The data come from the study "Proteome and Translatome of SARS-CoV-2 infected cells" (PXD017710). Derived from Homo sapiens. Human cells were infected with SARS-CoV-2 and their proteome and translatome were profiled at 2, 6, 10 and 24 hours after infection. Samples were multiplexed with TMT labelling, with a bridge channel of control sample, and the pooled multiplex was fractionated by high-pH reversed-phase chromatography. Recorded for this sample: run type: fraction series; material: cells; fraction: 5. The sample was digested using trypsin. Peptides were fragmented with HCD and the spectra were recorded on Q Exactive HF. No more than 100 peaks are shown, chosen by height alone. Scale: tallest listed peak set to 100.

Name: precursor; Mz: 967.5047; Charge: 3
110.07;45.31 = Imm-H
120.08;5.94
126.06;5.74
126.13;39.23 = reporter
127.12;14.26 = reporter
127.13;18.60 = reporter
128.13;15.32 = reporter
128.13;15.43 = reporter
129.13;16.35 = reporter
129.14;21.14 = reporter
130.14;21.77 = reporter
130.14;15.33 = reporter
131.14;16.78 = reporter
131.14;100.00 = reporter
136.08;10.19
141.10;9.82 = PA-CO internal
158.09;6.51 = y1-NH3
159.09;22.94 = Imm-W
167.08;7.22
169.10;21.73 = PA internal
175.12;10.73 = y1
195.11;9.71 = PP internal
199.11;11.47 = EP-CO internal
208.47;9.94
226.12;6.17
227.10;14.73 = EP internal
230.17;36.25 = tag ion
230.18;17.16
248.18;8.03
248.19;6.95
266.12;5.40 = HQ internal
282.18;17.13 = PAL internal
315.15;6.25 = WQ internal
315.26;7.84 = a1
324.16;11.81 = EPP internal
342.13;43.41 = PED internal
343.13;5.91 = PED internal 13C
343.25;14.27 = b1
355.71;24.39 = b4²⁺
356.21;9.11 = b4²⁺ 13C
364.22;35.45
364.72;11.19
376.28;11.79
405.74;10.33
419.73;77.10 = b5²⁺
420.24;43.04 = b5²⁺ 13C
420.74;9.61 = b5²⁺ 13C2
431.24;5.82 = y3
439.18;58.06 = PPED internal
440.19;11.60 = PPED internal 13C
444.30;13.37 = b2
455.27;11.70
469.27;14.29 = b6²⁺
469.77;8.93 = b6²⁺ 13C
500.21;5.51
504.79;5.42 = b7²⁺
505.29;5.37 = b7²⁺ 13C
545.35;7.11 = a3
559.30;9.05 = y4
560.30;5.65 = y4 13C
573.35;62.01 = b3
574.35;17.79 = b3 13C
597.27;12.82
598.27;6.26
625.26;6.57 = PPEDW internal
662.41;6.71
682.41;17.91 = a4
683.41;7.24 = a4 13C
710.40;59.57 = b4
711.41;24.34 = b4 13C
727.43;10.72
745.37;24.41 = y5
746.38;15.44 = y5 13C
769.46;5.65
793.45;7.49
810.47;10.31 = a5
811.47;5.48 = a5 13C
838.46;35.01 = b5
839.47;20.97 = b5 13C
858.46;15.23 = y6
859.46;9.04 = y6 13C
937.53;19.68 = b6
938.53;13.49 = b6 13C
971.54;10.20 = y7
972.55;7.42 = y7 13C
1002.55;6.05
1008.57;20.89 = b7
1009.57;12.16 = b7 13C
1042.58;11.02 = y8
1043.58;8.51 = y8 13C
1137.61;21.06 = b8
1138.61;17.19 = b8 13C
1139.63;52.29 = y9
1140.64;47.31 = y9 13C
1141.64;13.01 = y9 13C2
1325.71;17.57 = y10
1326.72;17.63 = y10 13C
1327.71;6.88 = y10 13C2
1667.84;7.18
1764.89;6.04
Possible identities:
1. (tmt)-LTEHQVAEPPEDWPALIWQQQR [0.99]
Modifications: a TMT 6/10/11-plex tag on the N-terminus; Molecular formula: C129[13C]4H199N34[15N]O38; Intensity explained: 87%; Protein match: Enhancer of mRNA-decapping protein 4 (EDC4, Q6P2E9); Position in protein: 938-959